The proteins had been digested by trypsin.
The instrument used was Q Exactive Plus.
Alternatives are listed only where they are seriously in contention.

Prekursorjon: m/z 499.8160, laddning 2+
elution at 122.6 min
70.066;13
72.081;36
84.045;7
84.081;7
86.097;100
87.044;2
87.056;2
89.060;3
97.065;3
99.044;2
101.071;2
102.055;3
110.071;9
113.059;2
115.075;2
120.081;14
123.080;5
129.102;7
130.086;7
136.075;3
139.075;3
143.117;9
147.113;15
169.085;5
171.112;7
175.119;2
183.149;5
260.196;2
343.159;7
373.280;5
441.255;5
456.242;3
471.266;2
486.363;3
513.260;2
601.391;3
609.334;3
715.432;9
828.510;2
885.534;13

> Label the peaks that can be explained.
ion	m/z
Imm-K-NH3	84.08
Imm-L/I	86.10
Imm-N	87.06
y1-H2O	129.10
y1-NH3	130.09
a2	143.12
y1	147.11
b2	171.11
y2	260.20
internal LND	343.16
y3	373.28
internal LNDI	456.24
y4	486.36
b5	513.26
y5	601.39
y6	715.43
y7	828.51
y8	885.53

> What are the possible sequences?
LGLNDILIK (confidence 0.99)

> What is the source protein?
Stonin-2 (Ston2, Q8BZ60), residues 610 to 618.